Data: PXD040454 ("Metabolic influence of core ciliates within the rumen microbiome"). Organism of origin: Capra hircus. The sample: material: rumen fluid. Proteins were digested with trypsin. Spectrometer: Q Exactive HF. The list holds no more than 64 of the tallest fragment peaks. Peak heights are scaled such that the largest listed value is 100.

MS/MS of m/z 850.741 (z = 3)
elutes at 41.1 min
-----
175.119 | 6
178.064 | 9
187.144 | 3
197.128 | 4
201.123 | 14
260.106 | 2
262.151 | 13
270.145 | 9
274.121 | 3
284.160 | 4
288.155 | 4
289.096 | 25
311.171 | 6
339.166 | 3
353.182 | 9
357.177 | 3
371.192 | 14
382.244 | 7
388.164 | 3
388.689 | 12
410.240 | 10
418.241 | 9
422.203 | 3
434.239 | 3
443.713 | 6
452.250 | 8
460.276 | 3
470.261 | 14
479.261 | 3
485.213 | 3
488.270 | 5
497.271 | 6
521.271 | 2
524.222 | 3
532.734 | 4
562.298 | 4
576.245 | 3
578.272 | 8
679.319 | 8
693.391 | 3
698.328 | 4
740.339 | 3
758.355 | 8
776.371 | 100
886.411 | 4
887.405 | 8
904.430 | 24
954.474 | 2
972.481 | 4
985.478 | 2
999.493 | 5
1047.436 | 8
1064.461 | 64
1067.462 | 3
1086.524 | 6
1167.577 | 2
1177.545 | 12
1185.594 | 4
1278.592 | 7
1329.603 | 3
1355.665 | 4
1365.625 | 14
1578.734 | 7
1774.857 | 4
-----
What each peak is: 175.119: y1, 197.128: internal PV, 201.123: b2, 260.106: internal VC(+57.02), 262.151: y2, 270.145: b3-H2O, 274.121: internal IC(+57.02), 288.155: b3, 289.096: internal C(+57.02)Q, 311.171: internal PVGG, 371.192: b4-H2O, 388.164: internal VC(+57.02)Q, 388.689: y7++, 410.240: internal PVGGV, 418.241: y4, 443.713: y8-H2O++, 460.276: a5, 470.261: b5-H2O, 488.270: b5, 497.271: internal PVGGVS, 524.222: y9-NH3++, 532.734: y9++, 578.272: y5, 679.319: y6, 758.355: b7-H2O, 886.411: y8-H2O, 887.405: y8-NH3, 904.430: y8, 954.474: b9-H2O, 972.481: b9, 1047.436: y9-NH3, 1064.461: y9, 1086.524: b11, 1167.577: b12-H2O, 1177.545: y10, 1185.594: b12, 1278.592: y11, 1355.665: b14-H2O, 1365.625: y12, 1578.734: y15, 1774.857: b17
Top candidate: SISTVC(+57.02)QPVGGVSTIC(+57.02)QPTC(+57.02)GVSR
Reliability: 99%
Could also be: none
Modified residues: carbamidomethylation on C6, carbamidomethylation on C16 and carbamidomethylation on C20 | Chemical formula: C103H176N32O37S3 | Theoretical neutral mass: 2549.2036 Da | Backbone bonds with an ion: 16 of 23 | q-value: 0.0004 | Order not fixed by the main ion series: S1-I2, T4-V5, C6-V9, G21-V22